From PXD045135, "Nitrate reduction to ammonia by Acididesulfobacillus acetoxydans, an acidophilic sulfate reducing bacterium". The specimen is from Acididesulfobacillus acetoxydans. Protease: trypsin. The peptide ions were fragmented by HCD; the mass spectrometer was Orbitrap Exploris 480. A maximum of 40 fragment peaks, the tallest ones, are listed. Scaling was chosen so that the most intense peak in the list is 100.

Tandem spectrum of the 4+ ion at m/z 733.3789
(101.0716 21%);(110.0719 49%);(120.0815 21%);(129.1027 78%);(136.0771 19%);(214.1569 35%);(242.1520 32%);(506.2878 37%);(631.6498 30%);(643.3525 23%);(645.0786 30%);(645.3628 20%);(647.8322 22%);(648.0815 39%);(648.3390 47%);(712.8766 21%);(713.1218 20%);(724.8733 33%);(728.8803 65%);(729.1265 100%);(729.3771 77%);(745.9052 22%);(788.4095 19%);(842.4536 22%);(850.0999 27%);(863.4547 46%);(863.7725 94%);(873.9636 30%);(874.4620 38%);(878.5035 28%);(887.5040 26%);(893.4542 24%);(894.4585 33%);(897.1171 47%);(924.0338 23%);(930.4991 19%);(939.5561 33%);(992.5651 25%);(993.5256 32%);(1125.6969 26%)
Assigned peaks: 729.1265 (prec-17^4), 729.3771 (prec-17^4 iso1), 728.8803 (prec-18^4), 110.0719 (immonium H), 897.1171 (y(24)^3), 648.0815 (y(23)^4 iso1), 874.4620 (y(16)^2 iso1), 506.2878 (y(4)), 214.1569 (a(2)), 242.1520 (b(2)), 873.9636 (y(16)^2), 643.3525 (y(5)), 647.8322 (y(23)^4), 745.9052 (y(13)^2), 120.0815 (immonium F), 101.0716 (a(1)), 136.0771 (immonium Y), 930.4991 (y(17)^2)
Ranking:
* QLTPEM(ox)AFHLGQAGAYVLSKEHPHPR (confidence 60%)
* something unlisted (confidence 40%)